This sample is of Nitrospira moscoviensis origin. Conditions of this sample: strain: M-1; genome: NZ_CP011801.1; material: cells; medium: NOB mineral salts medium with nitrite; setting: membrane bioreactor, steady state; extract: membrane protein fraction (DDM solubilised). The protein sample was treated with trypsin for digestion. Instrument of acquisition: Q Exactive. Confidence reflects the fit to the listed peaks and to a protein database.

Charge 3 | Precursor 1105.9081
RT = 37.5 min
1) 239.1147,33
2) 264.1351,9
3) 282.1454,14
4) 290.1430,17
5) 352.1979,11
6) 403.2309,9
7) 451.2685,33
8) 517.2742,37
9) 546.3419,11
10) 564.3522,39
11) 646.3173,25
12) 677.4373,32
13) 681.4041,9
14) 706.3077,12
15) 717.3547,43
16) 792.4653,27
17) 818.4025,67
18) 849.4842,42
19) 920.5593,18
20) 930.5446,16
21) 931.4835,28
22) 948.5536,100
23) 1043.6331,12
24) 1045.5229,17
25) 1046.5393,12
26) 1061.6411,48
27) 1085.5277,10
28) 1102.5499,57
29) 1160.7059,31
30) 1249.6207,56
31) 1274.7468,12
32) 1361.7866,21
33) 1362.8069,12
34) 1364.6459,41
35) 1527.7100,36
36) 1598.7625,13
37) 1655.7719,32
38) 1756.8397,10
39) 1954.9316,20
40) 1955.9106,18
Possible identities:
1) HTLVLIDGVIVNSPTTGAYDFGNLTAENIDR, probability 99%
Mods: none
Mass error: +7.3 ppm
Bond coverage: 26 of 30
Protein: Putative Vitamin B12 transporter BtuB (NITMOv2_1830, A0A0K2GBC1)
Position in protein: 111-141
Protein's organism: Nitrospira moscoviensis
Measured neutral mass: 3314.702 Da
Annotation: 948.5536 is b9, 818.4025 is y7, 1102.5499 is y10, 1249.6207 is y11, 1061.6411 is b10, 717.3547 is y6, 849.4842 is b8, 1364.6459 is y12, 564.3522 is b5, 517.2742 is y4, 1527.7100 is y13, 451.2685 is b4, 239.1147 is b2, 1655.7719 is y15, 677.4373 is b6, 1160.7059 is b11, 931.4835 is y8, 792.4653 is b7, 646.3173 is y5, 1361.7866 is b13, 1954.9316 is y18, 920.5593 is a9, 290.1430 is y2, 1045.5229 is y9, 930.5446 is b9-H2O, 1598.7625 is y14, 1274.7468 is b12, 1043.6331 is b10-H2O, 352.1979 is b3, 546.3419 is b5-H2O, 1085.5277 is y10-NH3, 403.2309 is y3